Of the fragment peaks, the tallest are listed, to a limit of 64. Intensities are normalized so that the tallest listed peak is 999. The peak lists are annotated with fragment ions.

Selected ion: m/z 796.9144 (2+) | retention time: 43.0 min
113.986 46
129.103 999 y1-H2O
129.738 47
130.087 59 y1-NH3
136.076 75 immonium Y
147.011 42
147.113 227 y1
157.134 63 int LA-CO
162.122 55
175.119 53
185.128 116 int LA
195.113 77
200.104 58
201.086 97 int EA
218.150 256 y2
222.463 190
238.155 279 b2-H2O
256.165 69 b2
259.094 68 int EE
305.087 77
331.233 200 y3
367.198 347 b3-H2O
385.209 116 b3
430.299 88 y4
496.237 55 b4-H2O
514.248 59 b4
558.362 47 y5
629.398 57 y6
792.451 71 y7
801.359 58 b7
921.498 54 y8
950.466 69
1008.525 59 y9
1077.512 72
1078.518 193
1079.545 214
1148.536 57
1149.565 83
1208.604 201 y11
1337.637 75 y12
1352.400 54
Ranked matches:
- [Formyl]-VKEEASEYAQVLAK: highly likely, 85%
- anything else: less likely, 15%
Mods: formylation on the N-terminus; Chemical formula: C70H113N17O25; Calculated mass: 1591.8094 Da; Measured neutral mass: 1591.814 Da; Order not fixed by the main ion series: V1-K2

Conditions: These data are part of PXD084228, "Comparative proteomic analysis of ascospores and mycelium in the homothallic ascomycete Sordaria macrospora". The sample under study is from Sordaria macrospora. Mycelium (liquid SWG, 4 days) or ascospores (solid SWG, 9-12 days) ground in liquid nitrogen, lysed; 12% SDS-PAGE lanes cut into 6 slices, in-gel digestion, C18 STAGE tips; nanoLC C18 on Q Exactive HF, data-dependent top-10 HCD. The peptides come from proteins digested with trypsin. Tandem mass spectra were obtained on Q Exactive HF by means of HCD fragmentation.